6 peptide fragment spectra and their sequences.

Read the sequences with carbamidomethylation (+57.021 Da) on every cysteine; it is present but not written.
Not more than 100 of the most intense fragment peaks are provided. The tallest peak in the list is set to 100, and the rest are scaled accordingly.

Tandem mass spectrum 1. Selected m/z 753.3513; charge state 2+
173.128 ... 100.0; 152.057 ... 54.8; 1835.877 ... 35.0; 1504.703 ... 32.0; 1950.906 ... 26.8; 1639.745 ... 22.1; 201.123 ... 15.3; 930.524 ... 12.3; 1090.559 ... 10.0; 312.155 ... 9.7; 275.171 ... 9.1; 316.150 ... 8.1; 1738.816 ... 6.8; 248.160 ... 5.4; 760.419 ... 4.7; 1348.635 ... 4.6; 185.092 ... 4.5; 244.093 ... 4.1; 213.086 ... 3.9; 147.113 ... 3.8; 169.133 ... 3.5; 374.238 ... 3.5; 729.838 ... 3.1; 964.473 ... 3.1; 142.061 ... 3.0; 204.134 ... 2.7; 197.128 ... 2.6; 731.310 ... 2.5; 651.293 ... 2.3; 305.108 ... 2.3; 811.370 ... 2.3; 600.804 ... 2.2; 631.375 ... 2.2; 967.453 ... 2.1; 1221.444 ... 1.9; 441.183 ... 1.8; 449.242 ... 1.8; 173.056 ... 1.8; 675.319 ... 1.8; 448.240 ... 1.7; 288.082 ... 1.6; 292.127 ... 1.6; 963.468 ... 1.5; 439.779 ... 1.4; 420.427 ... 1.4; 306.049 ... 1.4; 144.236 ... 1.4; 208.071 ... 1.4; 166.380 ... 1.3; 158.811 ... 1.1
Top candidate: GDDQCGIESAVVAGK, probability 90%
Precursor mass error: +3.5 ppm
Bond coverage: 10 of 14
From protein: Gut-specific cysteine proteinase (cpr-1, P25807)
Protein's organism: Caenorhabditis elegans
What each peak is: y1 at 147.113, b2 at 173.056, y2 at 204.134, y3 at 275.171, b3 at 288.082, y4 at 374.238, y12-H2O^2 at 600.804, y7 at 631.375, y8 at 760.419, y10 at 930.524, y11 at 1090.559

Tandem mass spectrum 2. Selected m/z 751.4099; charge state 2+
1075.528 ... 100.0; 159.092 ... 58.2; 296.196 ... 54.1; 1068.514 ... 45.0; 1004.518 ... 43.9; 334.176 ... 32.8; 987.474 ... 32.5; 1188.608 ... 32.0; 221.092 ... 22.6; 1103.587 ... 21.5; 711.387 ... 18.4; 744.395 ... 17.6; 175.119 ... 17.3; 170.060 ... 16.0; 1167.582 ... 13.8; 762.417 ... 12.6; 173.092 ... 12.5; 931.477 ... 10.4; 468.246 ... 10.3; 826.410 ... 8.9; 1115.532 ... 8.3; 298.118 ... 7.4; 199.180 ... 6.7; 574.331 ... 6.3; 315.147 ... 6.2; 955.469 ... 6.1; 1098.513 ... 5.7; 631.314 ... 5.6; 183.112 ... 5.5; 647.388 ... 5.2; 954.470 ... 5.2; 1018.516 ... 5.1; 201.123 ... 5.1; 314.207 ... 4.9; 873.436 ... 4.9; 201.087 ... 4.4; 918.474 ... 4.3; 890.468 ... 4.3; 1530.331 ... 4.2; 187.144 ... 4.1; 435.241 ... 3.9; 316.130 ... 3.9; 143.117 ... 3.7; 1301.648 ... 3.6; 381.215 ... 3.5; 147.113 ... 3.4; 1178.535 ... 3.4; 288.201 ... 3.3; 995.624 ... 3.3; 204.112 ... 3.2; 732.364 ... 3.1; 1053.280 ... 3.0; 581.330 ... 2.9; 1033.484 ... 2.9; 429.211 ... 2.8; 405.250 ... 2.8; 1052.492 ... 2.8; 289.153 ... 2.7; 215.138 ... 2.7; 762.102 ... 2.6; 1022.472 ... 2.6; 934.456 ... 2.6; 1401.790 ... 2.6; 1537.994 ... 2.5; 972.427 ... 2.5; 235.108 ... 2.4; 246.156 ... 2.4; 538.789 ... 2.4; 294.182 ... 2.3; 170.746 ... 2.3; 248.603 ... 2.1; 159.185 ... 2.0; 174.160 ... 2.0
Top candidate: VTIIGSGNWGSAIAR, probability 99%
Precursor mass error: +0.2 ppm
Bond coverage: 7 of 14
From protein: Probable glycerol-3-phosphate dehydrogenase 2 (gpdh-2, P34517)
Protein's organism: Caenorhabditis elegans
What each peak is: Imm-W at 159.092, y1 at 175.119, b2-H2O at 183.112, b2 at 201.123, y2 at 246.156, b3-H2O at 296.196, b3 at 314.207, y6 at 574.331, y9 at 931.477, y11 at 1075.528, y12 at 1188.608

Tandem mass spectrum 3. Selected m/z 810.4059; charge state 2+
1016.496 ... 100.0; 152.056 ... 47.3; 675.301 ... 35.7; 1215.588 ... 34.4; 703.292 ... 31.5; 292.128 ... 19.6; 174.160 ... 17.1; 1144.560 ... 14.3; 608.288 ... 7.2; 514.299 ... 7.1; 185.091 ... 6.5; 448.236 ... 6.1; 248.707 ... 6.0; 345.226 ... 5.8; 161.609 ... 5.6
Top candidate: SGFIAGAPCPITLCR, probability 90%
Precursor mass error: +0.8 ppm
Bond coverage: 5 of 14
From protein: Medium-chain acyl-CoA ligase ACSF2, mitochondrial (acs-1, Q9UAV8)
Protein's organism: Caenorhabditis elegans
What each peak is: b3 at 292.128, y3 at 448.236, y8 at 1016.496, y10 at 1144.560, y11 at 1215.588

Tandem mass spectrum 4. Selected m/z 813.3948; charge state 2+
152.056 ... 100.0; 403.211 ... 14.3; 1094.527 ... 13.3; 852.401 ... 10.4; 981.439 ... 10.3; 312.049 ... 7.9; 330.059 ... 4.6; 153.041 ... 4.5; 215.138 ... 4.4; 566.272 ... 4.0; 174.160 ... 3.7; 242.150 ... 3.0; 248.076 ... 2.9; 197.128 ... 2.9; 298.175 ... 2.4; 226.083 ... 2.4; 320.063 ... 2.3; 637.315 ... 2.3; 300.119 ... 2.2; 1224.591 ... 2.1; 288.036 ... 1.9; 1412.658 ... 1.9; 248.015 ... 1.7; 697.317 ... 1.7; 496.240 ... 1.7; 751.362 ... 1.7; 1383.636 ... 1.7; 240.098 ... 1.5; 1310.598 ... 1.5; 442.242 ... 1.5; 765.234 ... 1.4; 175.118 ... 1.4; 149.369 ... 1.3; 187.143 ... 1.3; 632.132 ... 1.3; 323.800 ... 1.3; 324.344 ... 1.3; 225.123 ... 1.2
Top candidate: LTTSELETNAYPMR, probability 99%
Precursor mass error: -1.0 ppm
Bond coverage: 10 of 13
From protein: Putative RNA exonuclease pqe-1 (pqe-1, Q10124)
Protein's organism: Caenorhabditis elegans
What each peak is: y1 at 175.118, a2 at 187.143, b2-H2O at 197.128, b2 at 215.138, b3-H2O at 298.175, b4 at 403.211, y4 at 566.272, y5 at 637.315, y12-H2O^2 at 697.317, y6 at 751.362, y7 at 852.401, y8 at 981.439, y9 at 1094.527, y11 at 1310.598

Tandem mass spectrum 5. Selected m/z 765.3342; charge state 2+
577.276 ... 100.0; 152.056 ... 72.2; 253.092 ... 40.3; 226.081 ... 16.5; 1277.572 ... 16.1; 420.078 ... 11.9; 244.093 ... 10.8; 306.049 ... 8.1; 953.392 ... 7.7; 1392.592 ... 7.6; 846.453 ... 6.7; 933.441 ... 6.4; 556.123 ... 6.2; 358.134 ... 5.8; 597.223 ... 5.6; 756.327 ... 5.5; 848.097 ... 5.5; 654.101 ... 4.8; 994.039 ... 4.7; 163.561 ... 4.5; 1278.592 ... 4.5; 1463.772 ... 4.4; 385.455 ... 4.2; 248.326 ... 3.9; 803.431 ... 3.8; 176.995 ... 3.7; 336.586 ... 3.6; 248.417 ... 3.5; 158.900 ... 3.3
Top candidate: HDTGADQIDPSSMR, probability 90%
Precursor mass error: -2.5 ppm
Bond coverage: 4 of 13
From protein: WD repeat-containing protein 46 (wdr-46, Q19873)
Protein's organism: Caenorhabditis elegans
What each peak is: internal DQ at 244.093, b2 at 253.092, y5 at 577.276, b6 at 597.223, precursor-H2O^2 at 756.327, y8 at 933.441, b9 at 953.392, y12 at 1277.572, y13 at 1392.592

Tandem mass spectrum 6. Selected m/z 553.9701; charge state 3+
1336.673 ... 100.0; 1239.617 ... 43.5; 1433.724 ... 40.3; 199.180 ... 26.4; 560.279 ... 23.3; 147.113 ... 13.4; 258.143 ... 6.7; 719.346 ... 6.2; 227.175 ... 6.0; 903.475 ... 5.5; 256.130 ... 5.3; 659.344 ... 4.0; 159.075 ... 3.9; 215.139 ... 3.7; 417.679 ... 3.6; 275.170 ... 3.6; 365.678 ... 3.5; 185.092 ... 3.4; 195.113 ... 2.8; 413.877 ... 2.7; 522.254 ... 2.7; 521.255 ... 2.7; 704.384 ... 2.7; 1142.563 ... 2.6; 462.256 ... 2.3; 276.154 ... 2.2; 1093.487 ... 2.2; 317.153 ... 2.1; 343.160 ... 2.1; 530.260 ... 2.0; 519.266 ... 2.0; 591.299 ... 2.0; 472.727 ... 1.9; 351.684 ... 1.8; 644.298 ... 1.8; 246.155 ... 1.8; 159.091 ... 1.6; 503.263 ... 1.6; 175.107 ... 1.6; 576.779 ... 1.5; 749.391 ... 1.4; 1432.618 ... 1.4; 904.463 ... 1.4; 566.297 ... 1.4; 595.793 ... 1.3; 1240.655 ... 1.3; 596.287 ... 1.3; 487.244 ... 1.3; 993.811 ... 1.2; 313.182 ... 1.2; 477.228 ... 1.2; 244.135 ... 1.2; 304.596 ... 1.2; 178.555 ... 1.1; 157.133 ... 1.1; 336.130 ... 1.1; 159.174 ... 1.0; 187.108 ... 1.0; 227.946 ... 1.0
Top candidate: IIPPPTEAHLESVEK, probability 99%
Precursor mass error: +0.3 ppm
Bond coverage: 10 of 14
From protein: 4Fe-4S ferredoxin-type domain-containing protein (cid-1, Q09409)
Protein's organism: Caenorhabditis elegans
What each peak is: y1 at 147.113, internal SV at 187.108, internal PP at 195.113, a2 at 199.180, b2 at 227.175, y2-H2O at 258.143, y2 at 276.154, y4 at 462.256, y9^2 at 521.255, internal PPPTE at 522.254, y5 at 591.299, y6 at 704.384, y10 at 1142.563, y11 at 1239.617, y12 at 1336.673, y13 at 1433.724

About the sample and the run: The sample was obtained from Caenorhabditis elegans. Proteins were subjected to digestion with trypsin. Instrument = Q Exactive. Note that fragments of known charge are reported as if singly charged.